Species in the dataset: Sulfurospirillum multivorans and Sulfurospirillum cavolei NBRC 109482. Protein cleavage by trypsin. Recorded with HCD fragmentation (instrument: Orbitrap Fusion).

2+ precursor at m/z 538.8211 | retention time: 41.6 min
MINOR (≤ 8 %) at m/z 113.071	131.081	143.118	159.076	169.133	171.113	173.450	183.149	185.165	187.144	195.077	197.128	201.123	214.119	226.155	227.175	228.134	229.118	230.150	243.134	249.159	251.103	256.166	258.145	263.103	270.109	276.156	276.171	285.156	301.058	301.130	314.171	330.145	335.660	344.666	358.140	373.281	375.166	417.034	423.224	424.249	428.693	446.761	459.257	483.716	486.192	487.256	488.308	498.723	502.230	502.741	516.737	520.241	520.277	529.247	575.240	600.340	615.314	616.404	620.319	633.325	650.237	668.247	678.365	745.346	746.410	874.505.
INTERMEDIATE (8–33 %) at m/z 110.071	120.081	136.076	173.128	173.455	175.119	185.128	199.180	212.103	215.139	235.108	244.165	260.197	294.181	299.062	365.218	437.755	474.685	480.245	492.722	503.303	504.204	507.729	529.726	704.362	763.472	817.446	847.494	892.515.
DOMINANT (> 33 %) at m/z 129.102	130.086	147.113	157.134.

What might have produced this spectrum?
- ALEFKDIIK [very high]

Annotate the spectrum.
120.081 -> imm F; 129.102 -> y1-H2O+; 130.086 -> y1-NH3+; 147.113 -> y1+; 157.134 -> a2+; 185.128 -> b2+; 260.197 -> y2+; 314.171 -> b3+; 373.281 -> y3+; 437.755 -> y7-H2O++; 446.761 -> y7++; 488.308 -> y4+; 503.303 -> y8++; 520.241 -> int EFKD; 616.404 -> y5+; 704.362 -> b6+; 763.472 -> y6+; 817.446 -> b7+; 874.505 -> y7-H2O+; 892.515 -> y7+

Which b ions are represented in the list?
b2, b3, b6 and b7.

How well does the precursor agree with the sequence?
The theoretical value, m/z 538.8211, yields a relative error of -0.1 ppm.

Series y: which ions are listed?
y1, y2, y3, y4, y5, y6, y7 and y8.